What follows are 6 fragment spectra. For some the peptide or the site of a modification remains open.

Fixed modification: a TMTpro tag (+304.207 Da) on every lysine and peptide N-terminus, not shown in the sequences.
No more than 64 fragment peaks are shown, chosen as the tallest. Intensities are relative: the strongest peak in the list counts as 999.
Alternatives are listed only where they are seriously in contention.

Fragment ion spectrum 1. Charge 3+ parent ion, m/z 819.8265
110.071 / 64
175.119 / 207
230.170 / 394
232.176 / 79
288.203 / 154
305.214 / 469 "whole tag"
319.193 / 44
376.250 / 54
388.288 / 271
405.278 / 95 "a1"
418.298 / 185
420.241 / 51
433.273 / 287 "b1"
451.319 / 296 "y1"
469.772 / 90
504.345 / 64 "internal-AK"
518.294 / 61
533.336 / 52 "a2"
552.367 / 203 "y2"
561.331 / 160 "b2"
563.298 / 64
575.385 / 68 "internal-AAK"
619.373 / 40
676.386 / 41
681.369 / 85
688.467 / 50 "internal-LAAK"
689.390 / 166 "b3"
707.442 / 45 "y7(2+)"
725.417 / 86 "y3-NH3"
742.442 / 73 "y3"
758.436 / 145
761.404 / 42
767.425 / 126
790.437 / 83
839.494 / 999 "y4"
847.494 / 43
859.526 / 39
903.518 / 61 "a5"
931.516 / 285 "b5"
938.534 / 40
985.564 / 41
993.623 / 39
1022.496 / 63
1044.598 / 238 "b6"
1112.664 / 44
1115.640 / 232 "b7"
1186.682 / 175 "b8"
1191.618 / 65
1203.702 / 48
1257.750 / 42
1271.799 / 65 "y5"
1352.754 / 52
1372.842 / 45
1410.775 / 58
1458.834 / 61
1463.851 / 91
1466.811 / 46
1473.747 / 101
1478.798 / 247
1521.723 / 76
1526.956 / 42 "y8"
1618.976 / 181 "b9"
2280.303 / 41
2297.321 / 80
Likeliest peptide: QQQEILAAKPW(+3.99)TK
Conf.: 0.90
Formula: C93[13C]21H188N22[15N]6O30
Source protein: COP9 signalosome complex subunit 5 (Cops5, O35864)
Order not shown by the fragments: E4-I5

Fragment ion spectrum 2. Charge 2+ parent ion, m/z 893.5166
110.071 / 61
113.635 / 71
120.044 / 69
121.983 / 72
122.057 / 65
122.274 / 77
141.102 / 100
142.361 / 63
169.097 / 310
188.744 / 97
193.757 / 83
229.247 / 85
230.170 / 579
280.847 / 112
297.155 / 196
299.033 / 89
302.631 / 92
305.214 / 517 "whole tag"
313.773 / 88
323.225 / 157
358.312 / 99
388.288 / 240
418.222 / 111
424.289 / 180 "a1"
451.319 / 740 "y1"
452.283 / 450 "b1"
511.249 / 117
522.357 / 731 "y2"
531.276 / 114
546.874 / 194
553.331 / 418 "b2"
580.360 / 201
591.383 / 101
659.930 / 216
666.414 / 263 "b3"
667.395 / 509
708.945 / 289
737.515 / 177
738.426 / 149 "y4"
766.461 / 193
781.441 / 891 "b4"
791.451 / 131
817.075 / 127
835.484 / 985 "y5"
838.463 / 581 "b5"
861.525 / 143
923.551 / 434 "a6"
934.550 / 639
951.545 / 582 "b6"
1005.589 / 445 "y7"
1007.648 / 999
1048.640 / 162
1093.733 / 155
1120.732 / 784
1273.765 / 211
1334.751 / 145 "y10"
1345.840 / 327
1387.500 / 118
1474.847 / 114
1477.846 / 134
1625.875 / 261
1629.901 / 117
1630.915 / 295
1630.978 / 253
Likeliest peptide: FTIN(+0.98)GLPTDAK
Conf.: 0.98
Formula: C69[13C]14H134N14[15N]4O24
Source protein: Myosin-binding protein C, slow-type (Mybpc1, A0A571BEN1)
Order not shown by the fragments: T8-D9

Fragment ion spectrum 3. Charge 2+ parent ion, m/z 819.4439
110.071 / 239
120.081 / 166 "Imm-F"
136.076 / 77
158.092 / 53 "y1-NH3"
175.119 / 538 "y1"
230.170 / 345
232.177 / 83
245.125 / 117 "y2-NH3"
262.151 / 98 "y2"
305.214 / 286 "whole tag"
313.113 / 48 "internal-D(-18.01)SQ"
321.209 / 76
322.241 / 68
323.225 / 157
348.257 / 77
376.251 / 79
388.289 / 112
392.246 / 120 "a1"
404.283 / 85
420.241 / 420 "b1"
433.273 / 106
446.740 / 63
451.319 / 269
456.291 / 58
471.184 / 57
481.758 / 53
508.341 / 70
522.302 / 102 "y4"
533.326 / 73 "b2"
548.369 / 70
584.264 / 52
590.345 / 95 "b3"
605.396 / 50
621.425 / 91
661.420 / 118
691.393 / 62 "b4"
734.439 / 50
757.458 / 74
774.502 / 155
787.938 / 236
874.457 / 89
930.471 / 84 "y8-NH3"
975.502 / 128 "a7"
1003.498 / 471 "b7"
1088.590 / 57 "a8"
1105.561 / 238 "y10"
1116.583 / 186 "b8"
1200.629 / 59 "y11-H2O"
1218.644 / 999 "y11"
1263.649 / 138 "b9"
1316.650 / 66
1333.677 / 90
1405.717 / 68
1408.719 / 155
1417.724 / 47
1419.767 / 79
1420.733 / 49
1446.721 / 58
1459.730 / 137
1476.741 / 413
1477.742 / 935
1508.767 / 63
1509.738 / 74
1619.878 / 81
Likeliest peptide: DLGTD(-18.01)SQIFISR
Conf.: 0.65
Runners-up: DLGTDS(-18.01)QIFISR - 0.25
Too few site-determining ions to place the modification firmly.
Source protein: Rab GDP dissociation inhibitor beta (Gdi2, Q61598)

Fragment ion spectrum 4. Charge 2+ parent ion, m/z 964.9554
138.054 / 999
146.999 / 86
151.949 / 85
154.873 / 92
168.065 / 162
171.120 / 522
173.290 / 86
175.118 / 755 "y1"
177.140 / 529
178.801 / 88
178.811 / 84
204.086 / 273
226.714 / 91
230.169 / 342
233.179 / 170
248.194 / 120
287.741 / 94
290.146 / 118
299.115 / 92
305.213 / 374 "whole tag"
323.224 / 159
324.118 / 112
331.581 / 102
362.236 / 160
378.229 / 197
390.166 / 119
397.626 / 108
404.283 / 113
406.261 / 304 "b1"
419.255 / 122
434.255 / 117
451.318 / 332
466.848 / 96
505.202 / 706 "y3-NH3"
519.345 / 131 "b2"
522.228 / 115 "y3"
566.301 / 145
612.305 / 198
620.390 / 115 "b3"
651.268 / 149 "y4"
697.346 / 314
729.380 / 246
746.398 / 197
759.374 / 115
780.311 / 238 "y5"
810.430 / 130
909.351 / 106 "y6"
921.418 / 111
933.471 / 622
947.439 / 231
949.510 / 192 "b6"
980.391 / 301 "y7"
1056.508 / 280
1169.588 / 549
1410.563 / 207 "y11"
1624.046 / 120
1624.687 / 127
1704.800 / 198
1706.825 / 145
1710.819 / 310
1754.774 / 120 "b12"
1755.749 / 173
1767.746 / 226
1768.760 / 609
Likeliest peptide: TLTAEEAEEEW(+31.99)ER
Conf.: 0.90
Formula: C75[13C]7H126N18[15N]2O33
Source protein: General transcription factor IIF subunit 1 (Gtf2f1, Q3THK3)
Order not shown by the fragments: A4-E6, W11-E12

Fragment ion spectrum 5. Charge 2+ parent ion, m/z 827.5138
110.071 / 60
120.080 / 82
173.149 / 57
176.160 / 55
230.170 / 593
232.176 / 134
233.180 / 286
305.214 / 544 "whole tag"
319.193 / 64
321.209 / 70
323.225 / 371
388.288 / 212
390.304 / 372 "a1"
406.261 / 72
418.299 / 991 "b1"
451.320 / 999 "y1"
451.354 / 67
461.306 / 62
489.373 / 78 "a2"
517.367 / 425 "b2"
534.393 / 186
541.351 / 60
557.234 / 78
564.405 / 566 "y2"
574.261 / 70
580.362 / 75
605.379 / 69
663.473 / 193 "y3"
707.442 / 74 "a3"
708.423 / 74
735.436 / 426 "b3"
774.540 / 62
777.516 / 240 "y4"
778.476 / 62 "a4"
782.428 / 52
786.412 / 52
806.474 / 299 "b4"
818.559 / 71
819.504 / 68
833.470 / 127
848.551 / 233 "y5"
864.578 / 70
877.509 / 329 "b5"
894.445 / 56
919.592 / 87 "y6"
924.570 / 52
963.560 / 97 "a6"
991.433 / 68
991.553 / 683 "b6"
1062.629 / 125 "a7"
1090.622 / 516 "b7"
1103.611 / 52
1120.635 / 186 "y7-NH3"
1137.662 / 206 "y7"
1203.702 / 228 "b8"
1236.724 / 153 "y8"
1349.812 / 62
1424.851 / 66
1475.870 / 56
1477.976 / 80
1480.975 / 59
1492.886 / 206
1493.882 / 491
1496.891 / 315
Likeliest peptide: LVW(+31.99)AANVLK
Conf.: 0.90
Formula: C65[13C]14H130N14[15N]4O19
Source protein: Nebulin (Neb, A0A571BF58)
Order not shown by the fragments: none

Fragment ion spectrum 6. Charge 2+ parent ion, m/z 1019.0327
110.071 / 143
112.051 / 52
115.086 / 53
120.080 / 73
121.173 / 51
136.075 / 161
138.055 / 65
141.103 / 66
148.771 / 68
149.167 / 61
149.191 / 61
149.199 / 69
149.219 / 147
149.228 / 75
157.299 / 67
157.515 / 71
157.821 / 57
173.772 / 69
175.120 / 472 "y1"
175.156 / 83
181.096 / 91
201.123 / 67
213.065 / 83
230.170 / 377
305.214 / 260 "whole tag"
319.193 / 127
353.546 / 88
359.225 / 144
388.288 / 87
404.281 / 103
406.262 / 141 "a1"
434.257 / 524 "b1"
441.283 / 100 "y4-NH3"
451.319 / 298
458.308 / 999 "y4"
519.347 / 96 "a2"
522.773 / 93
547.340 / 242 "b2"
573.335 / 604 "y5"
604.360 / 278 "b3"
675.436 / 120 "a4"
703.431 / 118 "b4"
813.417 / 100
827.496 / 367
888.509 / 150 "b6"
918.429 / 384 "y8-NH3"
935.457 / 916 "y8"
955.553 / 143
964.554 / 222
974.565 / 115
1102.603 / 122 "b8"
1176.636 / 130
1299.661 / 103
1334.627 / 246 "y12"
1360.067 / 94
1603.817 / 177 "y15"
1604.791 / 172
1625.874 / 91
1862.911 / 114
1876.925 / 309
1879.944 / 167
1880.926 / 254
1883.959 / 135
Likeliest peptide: ELGVGQVDW(+3.99)GDDLGLR
Conf.: 0.85
Formula: C82[13C]7H142N22[15N]2O30
Source protein: 182 kDa tankyrase-1-binding protein (Tnks1bp1, P58871)
Order not shown by the fragments: G5-Q6, V7-D8, W9-D11, L13-L15

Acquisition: The sample is from Mus musculus. Proteins were proteolysed with trypsin. MS/MS acquired on Orbitrap Fusion Lumos.